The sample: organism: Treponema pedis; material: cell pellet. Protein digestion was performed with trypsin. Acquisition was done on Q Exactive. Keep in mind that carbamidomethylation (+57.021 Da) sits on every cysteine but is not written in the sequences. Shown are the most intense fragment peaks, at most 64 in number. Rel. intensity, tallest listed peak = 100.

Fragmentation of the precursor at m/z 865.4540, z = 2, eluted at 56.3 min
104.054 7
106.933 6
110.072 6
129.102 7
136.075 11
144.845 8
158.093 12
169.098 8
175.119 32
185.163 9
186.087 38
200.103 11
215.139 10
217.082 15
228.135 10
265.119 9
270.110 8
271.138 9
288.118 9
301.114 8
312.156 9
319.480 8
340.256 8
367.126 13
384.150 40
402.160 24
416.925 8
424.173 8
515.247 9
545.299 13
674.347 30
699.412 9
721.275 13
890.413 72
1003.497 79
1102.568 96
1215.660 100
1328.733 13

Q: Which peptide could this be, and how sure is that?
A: NADTILVITDEGIAER
Est. probability: 0.99
Alternative assignments: nothing close

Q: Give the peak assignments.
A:
* 175.119 = y1
* 545.299 = y5
* 674.347 = y6
* 890.413 = y8
* 1003.497 = y9
* 1102.568 = y10
* 1215.660 = y11
* 1328.733 = y12
* 186.087 = b2
* 301.114 = b3
* 402.160 = b4
* 515.247 = b5
* 384.150 = b4-H2O
* 158.093 = a2
* 215.139 = internal TI
* 217.082 = internal DT
* 288.118 = internal ADT

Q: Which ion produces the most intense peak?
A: Ion: y11. m/z: 1215.660. Corresponds to the last 11 residues (LVITDEGIAER), charge 1+.

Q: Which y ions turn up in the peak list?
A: y1, y5, y6, y8, y9, y10, y11 and y12.